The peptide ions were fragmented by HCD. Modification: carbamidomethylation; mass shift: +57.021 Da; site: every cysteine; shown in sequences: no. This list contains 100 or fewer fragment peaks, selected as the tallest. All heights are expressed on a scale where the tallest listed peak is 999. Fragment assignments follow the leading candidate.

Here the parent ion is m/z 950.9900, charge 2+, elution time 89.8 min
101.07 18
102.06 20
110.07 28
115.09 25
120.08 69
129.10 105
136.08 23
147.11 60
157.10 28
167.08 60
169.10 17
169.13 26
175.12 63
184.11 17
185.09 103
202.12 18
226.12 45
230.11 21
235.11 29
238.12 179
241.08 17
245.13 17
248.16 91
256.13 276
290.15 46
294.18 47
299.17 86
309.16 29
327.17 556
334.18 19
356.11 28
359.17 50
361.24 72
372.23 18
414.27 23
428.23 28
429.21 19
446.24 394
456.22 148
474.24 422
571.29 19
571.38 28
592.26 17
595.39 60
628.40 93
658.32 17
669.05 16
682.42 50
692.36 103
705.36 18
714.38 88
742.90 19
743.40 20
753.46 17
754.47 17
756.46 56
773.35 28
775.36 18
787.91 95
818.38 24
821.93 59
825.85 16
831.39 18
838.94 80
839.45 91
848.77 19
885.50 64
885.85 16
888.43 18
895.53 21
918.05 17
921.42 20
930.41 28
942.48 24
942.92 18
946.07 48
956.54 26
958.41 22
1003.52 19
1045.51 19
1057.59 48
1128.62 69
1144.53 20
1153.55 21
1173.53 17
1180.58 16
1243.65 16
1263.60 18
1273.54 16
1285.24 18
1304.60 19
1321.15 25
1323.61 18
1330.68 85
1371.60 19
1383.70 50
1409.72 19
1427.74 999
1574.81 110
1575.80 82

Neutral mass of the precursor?
First m/z − 1.00728, then × 2: 1899.965 Da.

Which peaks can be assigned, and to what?
101.07 -> immonium Q, 102.06 -> immonium E, 120.08 -> immonium F, 129.10 -> y1-H2O+, 147.11 -> y1+, 157.10 -> a2+, 167.08 -> b2-H2O+, 185.09 -> b2+, 230.11 -> internal SAA, 238.12 -> b3-H2O+, 245.13 -> internal FP, 248.16 -> y2+, 256.13 -> b3+, 290.15 -> internal AAF, 299.17 -> a4+, 309.16 -> b4-H2O+, 327.17 -> b4+, 361.24 -> y3+, 446.24 -> a5+, 456.22 -> b5-H2O+, 474.24 -> b5+, 571.29 -> b6+, 571.38 -> y5+, 628.40 -> y6+, 658.32 -> b7+, 705.36 -> y14-H2O++, 714.38 -> y14++, 756.46 -> y7+, 773.35 -> b8+, 787.91 -> y15++, 885.50 -> y8+, 956.54 -> y9+, 1057.59 -> y10+, 1128.62 -> y11+, 1243.65 -> y12+, 1330.68 -> y13+, 1409.72 -> y14-H2O+, 1427.74 -> y14+, 1574.81 -> y15+

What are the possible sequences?
PSAAFPSDATAEQGPILTK (0.99)

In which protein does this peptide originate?
Interleukin enhancer-binding factor 3 (ILF3, Q12906), residues 505 to 523.

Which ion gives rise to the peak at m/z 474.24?
The peak at m/z 474.24 belongs to b5+, i.e. the first 5 residues (PSAAF), charge 1+.

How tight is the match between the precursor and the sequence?
Compared with the calculated m/z (950.9862), the error amounts to +4.0 ppm.

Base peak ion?
It is y14+ at m/z 1427.74: the last 14 residues (PSDATAEQGPILTK), charge 1+.